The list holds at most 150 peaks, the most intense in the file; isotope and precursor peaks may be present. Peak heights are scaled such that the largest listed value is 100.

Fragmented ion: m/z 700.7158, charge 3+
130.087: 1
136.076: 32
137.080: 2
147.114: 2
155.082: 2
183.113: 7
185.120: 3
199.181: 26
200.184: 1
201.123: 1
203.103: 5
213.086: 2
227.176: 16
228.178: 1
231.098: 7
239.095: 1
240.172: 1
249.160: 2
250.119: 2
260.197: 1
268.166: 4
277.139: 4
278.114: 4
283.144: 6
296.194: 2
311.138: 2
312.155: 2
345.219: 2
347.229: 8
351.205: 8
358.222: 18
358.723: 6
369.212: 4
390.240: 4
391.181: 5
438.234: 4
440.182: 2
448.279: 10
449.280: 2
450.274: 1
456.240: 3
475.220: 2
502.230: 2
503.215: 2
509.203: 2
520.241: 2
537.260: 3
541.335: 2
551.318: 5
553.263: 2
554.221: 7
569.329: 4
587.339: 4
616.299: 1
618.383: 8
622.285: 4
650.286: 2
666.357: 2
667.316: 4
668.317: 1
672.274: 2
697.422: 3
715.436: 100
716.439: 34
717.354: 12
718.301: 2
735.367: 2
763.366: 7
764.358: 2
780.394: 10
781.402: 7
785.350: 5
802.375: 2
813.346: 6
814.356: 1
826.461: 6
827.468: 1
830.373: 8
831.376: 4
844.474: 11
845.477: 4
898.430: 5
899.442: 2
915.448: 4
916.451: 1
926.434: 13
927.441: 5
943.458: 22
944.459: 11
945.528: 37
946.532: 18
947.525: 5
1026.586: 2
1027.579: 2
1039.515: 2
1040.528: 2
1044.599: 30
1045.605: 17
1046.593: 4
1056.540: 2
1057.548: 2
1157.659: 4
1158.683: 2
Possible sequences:
- ILYFENYIVTEPGLTSLK: high, 99%
Elemental formula: C100H154N20O29
Theoretical neutral mass: 2099.1191 Da
Mass error: +3.1 ppm
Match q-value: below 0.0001
From protein: DNA-directed RNA polymerase subunit beta' (rpoC, Q57CP9)
Peak identities: 147.114 y1, 260.197 y2, 347.229 y3, 448.279 y4, 618.383 y6, 715.436 y7, 358.222 y7(2+), 844.474 y8, 945.528 y9, 1044.599 y10, 227.176 b2, 390.240 b3, 666.357 b5, 780.394 b6, 943.458 b7, 1056.540 b8, 130.087 y1-17, 697.422 y7-18, 826.461 y8-18, 1026.586 y10-18, 763.366 b6-17, 926.434 b7-17, 1039.515 b8-17, 199.181 a2, 155.082 internal-PG, 183.113 internal-VT-18, 201.123 internal-VT, 203.103 internal-TE-28, 213.086 internal-TE-18, 231.098 internal-TE, 250.119 internal-NY-28, 268.166 internal-PGL, 278.114 internal-NY, 283.144 internal-YF-28, 311.138 internal-YF, 369.212 internal-PGLT, 440.182 internal-YFE, 520.241 internal-ENYI, 553.263 internal-LYFE, 569.329 internal-PGLTSL, 136.076 imm. Y, 137.080 imm. Y 13C, 200.184 a2 13C, 228.178 b2 13C, 358.723 y7(2+) 13C, 449.280 y4 13C, 716.439 y7 13C, 781.402 b6 13C, 827.468 y8-18 13C, 845.477 y8 13C, 927.441 b7-17 13C, 944.459 b7 13C, 946.532 y9 13C, 1045.605 y10 13C

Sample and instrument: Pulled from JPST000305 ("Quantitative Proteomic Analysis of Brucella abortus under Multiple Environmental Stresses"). In terms of species, the sample is from Brucella abortus. Conditions of this sample: strain: 104-M; material: cells. For digestion, trypsin was used. Analysis was carried out on Q Exactive.